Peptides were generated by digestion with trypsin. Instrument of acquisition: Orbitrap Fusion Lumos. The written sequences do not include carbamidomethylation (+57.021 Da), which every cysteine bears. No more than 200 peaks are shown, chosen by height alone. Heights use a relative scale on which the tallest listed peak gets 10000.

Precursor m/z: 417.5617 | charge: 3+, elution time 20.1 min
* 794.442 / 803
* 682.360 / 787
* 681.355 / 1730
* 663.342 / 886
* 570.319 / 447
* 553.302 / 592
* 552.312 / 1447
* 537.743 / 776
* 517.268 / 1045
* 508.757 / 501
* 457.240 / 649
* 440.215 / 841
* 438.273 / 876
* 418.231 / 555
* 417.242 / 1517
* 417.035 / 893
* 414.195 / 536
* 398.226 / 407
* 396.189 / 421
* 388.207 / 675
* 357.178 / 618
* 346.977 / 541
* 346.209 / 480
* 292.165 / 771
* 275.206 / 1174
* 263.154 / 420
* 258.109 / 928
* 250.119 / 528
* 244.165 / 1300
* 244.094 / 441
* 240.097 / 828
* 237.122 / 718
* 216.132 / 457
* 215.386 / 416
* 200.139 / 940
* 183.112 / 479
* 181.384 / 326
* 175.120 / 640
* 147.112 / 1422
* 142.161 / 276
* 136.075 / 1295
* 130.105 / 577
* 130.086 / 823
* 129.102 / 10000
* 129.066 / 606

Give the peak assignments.
y1-18 129.102; y1-17 130.086; y1-18 isotope 130.105; imm Y 136.075; y1 147.112; b2-17 183.112; b2 200.139; y2 275.206; int IEN 357.178; y3 438.273; b4-17 440.215; b4 457.240; y8-18^2+ 517.268; y4 552.312; b5 570.319; y5-18 663.342; y5 681.355; y5 isotope 682.360; y6 794.442

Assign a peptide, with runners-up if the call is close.
AKEQIENYKK
P(correct): 0.99

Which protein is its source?
Alpha-(1,6)-fucosyltransferase (FUT8, Q9BYC5), residues 93 to 102.

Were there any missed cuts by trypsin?
2; cleavage was missed after K2 and K9.

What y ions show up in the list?
y1, y2, y3, y4, y5 and y6.

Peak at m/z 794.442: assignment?
The peak at m/z 794.442 is the ion y6, which here means the last 6 residues (IENYKK), charge 1+.